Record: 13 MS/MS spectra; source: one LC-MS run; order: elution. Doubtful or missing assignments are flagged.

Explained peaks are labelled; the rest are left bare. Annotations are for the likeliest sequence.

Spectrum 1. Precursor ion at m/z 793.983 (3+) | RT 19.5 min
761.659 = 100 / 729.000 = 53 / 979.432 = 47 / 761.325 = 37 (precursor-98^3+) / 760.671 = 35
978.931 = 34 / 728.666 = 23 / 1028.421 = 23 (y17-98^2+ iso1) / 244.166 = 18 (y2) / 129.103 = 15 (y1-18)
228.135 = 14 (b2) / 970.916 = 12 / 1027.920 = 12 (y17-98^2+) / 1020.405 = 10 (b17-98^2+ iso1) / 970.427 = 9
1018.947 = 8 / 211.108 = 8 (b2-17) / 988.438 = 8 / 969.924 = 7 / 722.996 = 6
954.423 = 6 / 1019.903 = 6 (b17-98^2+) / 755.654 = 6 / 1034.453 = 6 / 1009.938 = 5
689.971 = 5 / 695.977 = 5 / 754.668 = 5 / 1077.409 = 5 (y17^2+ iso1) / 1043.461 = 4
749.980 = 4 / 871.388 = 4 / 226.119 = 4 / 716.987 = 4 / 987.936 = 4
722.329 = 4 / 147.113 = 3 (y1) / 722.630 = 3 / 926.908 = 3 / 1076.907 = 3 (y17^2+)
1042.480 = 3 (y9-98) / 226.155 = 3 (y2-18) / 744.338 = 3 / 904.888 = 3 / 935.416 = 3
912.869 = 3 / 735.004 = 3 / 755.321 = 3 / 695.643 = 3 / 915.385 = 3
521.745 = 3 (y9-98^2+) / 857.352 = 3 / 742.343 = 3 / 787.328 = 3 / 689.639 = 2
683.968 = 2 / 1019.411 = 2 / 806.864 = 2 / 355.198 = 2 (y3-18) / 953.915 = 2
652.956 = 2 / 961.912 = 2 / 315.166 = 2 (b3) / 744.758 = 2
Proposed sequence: VQSQEETRS[Phospho]DEEDRAS[Phospho]EPK - 0.40; alternatively VQS[Phospho]QEETRSDEEDRAS[Phospho]EPK - 0.30; alternatively VQSQEET[Phospho]RSDEEDRAS[Phospho]EPK - 0.20
Taxon: Mus musculus
Precursor neutral mass: 2378.927 Da

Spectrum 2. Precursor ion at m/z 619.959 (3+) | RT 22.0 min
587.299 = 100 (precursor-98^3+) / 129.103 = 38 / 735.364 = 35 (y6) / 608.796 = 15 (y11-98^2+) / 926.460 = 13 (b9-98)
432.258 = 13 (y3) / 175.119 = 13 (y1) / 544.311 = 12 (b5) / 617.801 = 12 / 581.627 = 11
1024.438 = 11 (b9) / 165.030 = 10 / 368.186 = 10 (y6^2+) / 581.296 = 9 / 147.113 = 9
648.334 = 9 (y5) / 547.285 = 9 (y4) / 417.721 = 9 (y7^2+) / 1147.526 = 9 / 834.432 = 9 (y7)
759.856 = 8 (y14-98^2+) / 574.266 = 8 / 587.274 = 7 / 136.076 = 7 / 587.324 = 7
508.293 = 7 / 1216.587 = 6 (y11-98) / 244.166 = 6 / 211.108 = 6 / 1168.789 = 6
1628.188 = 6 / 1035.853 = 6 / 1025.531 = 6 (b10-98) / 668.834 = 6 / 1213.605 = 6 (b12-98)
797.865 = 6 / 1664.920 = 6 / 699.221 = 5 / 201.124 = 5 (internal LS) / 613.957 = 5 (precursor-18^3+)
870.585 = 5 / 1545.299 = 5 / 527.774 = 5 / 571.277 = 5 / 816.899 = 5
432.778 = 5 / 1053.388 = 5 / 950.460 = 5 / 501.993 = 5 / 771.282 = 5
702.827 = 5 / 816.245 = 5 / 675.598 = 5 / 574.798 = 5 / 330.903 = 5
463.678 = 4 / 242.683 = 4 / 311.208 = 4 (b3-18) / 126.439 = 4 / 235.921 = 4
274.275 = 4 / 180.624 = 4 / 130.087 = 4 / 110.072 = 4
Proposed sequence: KLSSQPS[Phospho]TDVSTDKER - 0.70; alternatively KLSSQPST[Phospho]DVSTDKER - 0.25
Taxon: Mus musculus
Precursor neutral mass: 1856.855 Da

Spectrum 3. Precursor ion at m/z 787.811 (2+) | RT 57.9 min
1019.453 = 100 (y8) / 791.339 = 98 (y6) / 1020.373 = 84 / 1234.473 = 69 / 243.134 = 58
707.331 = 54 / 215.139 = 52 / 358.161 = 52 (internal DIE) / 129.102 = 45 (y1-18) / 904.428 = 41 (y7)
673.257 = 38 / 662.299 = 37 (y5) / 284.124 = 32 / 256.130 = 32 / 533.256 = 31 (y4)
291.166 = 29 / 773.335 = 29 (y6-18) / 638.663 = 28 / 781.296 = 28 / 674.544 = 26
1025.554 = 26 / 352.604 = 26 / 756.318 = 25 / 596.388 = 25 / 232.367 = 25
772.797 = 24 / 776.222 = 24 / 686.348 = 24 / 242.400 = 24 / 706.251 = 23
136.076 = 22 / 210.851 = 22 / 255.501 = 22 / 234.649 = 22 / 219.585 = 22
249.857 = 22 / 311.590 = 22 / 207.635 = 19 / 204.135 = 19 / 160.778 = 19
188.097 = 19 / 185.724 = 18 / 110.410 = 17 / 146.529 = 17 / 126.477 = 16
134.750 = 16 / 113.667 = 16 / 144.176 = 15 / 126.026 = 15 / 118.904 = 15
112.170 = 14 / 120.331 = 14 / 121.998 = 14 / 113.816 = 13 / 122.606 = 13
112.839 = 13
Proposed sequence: S[Phospho]SDSVDIEEQEEK - 0.40; alternatively SSDS[Phospho]VDIEEQEEK - 0.35; alternatively SS[Phospho]DSVDIEEQEEK - 0.15
Taxon: Mus musculus
Precursor neutral mass: 1573.607 Da

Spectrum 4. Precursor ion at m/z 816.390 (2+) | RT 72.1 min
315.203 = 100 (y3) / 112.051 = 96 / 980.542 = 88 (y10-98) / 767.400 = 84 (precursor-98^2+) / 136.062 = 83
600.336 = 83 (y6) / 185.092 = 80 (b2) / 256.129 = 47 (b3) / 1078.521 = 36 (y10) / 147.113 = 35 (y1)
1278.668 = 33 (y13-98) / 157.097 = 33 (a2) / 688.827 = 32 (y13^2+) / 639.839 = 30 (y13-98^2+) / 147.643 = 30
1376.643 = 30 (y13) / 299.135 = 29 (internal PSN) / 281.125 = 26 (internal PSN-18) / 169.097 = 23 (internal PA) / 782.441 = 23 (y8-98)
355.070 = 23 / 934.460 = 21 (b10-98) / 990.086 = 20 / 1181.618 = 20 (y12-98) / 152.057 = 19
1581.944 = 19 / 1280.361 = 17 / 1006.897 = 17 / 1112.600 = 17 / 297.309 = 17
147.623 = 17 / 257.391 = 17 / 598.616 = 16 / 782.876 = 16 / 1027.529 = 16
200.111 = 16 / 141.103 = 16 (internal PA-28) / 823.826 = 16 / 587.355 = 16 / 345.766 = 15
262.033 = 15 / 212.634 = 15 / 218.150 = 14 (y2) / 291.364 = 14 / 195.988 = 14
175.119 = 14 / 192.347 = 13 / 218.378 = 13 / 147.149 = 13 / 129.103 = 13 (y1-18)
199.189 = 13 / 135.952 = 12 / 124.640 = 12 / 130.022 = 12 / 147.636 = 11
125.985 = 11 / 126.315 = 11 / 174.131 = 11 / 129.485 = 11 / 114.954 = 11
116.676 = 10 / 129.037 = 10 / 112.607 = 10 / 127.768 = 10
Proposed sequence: SPAPSNPTLS[Phospho]PSTPAK - 0.98
Taxon: Mus musculus
Precursor neutral mass: 1630.765 Da
Order not shown by the fragments: S1-P2, P4-N6, P7-S10, P11-T13

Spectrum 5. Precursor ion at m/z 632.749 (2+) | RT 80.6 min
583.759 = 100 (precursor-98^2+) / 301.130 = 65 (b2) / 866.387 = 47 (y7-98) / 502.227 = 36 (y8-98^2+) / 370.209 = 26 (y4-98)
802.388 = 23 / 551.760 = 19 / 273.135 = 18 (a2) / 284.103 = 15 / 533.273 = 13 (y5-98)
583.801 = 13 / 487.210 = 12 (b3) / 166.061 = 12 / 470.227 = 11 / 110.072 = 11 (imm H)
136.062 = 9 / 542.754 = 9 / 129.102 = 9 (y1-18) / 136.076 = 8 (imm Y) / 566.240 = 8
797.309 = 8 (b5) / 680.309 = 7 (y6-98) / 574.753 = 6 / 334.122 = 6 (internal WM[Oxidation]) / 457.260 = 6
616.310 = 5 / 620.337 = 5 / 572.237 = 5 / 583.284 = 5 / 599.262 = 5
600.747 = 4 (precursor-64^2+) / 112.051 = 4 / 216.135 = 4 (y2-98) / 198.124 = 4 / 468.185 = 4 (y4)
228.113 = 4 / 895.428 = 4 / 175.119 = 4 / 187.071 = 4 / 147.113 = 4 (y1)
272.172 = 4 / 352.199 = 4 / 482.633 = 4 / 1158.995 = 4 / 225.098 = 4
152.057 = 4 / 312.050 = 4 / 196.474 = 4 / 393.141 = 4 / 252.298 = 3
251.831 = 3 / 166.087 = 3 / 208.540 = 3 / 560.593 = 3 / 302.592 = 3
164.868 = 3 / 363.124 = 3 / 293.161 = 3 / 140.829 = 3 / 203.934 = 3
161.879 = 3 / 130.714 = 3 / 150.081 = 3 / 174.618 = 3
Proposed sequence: YHWM[Oxidation]YPGS[Phospho]K - 0.99
Taxon: Mus musculus
Precursor neutral mass: 1263.483 Da
Order not shown by the fragments: Y1-H2, M4-Y5, P6-S8

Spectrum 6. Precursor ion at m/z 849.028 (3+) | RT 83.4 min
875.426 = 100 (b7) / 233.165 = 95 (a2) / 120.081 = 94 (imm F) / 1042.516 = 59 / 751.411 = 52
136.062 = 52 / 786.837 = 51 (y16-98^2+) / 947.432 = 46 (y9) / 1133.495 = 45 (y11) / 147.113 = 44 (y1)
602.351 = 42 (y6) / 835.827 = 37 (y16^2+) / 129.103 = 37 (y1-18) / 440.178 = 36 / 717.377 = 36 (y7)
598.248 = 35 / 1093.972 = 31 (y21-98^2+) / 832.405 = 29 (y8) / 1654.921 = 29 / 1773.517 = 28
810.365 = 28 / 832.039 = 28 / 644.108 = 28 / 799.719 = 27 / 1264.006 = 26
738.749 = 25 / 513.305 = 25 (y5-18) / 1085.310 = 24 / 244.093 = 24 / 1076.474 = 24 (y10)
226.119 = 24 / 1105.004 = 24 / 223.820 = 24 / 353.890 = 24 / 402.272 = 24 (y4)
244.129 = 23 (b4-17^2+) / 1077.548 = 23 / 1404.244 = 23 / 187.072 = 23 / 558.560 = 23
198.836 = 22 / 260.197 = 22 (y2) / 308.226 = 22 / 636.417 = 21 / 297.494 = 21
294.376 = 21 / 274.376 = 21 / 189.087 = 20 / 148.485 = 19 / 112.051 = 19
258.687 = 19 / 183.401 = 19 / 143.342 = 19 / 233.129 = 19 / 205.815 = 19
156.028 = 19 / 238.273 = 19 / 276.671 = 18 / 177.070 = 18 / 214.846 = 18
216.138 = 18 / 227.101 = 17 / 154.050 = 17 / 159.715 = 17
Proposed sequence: FIDKDQQPSGS[Phospho]EGEDDDAEAALK - 0.50; alternatively FIDKDQQPS[Phospho]GSEGEDDDAEAALK - 0.45
Taxon: Mus musculus
Precursor neutral mass: 2544.062 Da

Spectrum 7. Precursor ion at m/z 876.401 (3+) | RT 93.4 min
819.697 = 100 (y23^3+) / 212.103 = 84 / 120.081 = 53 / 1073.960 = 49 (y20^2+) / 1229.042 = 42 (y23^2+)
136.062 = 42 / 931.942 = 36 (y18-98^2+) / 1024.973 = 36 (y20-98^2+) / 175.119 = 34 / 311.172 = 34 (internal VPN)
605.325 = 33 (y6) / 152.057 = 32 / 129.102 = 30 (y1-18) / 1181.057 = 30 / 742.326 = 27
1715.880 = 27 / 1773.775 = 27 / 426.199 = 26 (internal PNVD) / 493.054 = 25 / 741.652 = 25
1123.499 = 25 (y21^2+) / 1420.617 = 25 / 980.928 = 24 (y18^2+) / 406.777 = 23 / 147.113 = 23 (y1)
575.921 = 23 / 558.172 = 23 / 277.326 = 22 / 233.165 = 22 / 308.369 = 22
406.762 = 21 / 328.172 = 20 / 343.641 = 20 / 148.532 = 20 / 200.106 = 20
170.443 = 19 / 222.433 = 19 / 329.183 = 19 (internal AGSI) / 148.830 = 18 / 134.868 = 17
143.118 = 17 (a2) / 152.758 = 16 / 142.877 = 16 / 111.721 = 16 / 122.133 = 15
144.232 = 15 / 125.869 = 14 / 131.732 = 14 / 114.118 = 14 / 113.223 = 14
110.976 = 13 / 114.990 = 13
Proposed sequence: AVPNVDAGSIIS[Phospho]DTERSDDGKESGK - 0.30; alternatively AVPNVDAGSIISDTERS[Phospho]DDGKESGK - 0.30; alternatively AVPNVDAGS[Phospho]IISDTERSDDGKESGK - 0.15; alternatively AVPNVDAGSIISDT[Phospho]ERSDDGKESGK - 0.10
Taxon: Mus musculus
Precursor neutral mass: 2626.181 Da

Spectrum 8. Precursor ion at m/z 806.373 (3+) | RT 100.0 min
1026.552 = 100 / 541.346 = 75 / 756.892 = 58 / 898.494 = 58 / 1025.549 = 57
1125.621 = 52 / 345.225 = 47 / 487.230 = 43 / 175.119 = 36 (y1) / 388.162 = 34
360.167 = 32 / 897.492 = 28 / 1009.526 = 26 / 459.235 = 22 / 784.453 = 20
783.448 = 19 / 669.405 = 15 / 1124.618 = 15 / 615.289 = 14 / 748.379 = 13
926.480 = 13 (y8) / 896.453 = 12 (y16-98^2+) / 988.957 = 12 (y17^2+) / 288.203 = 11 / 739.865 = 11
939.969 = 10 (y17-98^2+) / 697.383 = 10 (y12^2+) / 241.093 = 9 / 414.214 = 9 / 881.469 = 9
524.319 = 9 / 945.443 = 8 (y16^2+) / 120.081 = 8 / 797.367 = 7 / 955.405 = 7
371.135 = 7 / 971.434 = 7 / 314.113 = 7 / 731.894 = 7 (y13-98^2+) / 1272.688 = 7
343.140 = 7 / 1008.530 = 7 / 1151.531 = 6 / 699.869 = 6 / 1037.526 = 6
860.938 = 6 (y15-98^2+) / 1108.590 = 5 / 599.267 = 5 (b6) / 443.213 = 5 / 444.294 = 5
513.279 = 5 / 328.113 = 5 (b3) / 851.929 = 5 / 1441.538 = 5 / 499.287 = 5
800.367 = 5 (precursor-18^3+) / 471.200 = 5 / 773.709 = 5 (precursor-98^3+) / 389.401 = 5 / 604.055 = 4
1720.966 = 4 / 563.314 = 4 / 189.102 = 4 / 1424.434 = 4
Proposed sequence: [Gln->pyro-Glu]-QSELSAEES[Phospho]PEKLGTSQLHQR - 0.90
Taxon: Mus musculus
Precursor neutral mass: 2416.097 Da
Order not shown by the fragments: Q1-E3, E7-S9, P10-L13, G14-Q20

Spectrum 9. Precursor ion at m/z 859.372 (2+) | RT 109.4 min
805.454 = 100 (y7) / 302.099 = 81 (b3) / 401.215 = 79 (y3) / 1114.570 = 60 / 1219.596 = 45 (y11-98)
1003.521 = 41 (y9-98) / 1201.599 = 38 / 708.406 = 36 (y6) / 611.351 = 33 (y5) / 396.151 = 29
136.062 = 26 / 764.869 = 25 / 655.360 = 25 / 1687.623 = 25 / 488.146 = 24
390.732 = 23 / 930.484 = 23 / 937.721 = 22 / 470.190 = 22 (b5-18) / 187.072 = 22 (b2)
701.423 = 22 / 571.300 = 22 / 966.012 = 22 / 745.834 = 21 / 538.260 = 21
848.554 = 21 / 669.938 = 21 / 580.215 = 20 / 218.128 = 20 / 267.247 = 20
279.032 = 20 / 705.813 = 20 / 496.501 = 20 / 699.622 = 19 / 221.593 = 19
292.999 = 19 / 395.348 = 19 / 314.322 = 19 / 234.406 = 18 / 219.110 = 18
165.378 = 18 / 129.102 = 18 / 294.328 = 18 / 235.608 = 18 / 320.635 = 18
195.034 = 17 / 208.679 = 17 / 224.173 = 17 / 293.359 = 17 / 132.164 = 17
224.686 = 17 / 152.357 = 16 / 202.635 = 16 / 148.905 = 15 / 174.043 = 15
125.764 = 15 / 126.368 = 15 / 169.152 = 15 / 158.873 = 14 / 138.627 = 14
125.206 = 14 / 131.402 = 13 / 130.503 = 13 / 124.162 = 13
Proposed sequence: DADVSEES[Phospho]PPPLPER - 0.95
Taxon: Mus musculus
Precursor neutral mass: 1716.729 Da
Order not shown by the fragments: D1-A2, V4-S8, P11-L12, P13-R15

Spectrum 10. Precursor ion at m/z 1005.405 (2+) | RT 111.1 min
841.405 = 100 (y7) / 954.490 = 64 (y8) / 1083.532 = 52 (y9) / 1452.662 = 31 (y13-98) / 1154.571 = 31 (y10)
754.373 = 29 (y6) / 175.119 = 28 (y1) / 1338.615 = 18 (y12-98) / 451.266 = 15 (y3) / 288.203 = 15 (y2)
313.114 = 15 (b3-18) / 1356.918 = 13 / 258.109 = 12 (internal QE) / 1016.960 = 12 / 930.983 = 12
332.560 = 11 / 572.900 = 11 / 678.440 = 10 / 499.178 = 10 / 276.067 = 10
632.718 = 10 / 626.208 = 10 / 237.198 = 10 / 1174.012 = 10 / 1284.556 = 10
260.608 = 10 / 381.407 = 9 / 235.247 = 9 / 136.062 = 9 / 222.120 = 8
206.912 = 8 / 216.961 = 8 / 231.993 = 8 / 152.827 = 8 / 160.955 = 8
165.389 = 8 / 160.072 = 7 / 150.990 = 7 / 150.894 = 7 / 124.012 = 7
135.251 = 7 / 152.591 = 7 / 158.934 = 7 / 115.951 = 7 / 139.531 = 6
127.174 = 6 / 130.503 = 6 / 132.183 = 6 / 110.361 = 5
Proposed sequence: DSQENS[Phospho]DAELSSSEYIR - 0.98
Taxon: Mus musculus
Precursor neutral mass: 2008.795 Da
Order not shown by the fragments: D1-D7, S12-E14

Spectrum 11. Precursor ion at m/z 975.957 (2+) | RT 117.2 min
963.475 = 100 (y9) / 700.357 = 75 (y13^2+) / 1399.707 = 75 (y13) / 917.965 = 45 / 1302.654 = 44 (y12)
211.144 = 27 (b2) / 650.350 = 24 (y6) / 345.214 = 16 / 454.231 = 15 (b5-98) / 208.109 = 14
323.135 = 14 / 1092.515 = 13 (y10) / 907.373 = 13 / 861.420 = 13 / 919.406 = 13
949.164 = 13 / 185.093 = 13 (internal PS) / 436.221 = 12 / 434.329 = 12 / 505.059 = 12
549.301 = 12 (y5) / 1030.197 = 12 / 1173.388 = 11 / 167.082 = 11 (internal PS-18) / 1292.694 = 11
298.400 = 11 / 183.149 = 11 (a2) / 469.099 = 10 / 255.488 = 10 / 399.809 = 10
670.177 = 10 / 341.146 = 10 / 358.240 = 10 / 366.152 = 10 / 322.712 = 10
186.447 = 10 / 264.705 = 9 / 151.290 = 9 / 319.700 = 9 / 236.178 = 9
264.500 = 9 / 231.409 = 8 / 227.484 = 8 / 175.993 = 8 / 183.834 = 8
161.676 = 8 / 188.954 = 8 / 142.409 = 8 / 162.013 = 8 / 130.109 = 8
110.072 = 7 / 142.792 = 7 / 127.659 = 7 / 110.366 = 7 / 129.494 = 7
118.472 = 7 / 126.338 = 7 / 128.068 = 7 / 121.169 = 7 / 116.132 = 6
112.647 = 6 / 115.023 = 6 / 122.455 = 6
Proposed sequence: LPSSS[Phospho]PPLEPTDTSVTSR - 0.50; alternatively LPS[Phospho]SSPPLEPTDTSVTSR - 0.25; alternatively LPSS[Phospho]SPPLEPTDTSVTSR - 0.15
Taxon: Mus musculus
Precursor neutral mass: 1949.899 Da

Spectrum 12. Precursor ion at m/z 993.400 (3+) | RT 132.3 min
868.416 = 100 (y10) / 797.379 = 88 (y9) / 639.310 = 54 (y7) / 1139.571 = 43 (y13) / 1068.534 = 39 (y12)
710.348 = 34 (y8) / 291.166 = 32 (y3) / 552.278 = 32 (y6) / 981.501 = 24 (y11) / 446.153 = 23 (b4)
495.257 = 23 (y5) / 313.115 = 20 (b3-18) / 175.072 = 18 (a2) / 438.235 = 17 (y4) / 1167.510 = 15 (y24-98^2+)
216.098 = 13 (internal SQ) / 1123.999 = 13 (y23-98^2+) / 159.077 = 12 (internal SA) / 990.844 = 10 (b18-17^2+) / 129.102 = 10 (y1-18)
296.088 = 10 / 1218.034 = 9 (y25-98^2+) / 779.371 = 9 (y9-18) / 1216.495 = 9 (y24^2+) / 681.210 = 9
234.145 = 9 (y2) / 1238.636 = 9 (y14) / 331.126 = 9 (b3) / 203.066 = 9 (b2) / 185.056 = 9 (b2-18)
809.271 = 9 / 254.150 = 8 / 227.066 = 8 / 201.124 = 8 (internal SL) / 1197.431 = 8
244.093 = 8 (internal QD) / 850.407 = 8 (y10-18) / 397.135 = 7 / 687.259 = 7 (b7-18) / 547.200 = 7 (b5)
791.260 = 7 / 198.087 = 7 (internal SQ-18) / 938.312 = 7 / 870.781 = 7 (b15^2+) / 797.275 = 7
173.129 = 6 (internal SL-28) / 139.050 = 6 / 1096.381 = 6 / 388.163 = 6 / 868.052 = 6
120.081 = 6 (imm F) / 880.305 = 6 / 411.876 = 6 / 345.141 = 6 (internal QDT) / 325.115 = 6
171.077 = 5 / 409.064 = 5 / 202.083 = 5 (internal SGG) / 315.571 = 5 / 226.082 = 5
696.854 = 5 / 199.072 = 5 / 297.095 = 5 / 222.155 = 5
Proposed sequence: DSQDTSAEQS[Phospho]DHDDEVASLASASGGFGSK - 0.90; alternatively DSQDTS[Phospho]AEQSDHDDEVASLASASGGFGSK - 0.05
Taxon: Mus musculus
Precursor neutral mass: 2977.178 Da
Order not shown by the fragments: D1-S2, S6-E15, S28-K29

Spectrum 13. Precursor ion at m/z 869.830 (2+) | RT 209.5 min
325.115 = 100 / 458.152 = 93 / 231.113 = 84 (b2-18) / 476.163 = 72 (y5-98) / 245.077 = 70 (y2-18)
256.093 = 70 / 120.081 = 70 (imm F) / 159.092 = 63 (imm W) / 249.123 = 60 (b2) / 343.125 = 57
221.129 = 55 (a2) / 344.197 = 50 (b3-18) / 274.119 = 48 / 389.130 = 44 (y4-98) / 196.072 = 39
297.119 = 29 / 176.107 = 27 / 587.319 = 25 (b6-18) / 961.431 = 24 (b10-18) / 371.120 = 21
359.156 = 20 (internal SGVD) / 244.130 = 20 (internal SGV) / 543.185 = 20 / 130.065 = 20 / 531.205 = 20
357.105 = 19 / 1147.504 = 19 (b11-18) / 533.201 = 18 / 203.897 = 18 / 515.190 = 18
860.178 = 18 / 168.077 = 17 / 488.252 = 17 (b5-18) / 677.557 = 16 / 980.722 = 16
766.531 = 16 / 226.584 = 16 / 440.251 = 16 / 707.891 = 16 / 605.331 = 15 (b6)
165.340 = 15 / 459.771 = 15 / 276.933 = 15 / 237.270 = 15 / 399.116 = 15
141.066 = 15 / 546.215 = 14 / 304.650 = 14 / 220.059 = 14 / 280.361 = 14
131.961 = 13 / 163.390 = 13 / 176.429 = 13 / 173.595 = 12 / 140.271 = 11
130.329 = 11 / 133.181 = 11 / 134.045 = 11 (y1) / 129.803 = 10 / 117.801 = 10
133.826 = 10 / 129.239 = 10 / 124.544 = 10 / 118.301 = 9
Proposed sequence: FTLSGVDGDSWSS[Phospho]GED - 0.80; alternatively FTLSGVDGDSWS[Phospho]SGED - 0.05
Taxon: Mus musculus
Precursor neutral mass: 1737.645 Da

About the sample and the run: Derived from Mus musculus. Recorded for this sample: material: cerebellar neural progenitor cells (primary culture); extract: phosphopeptides. Protease used: trypsin. Run on LTQ Orbitrap Elite.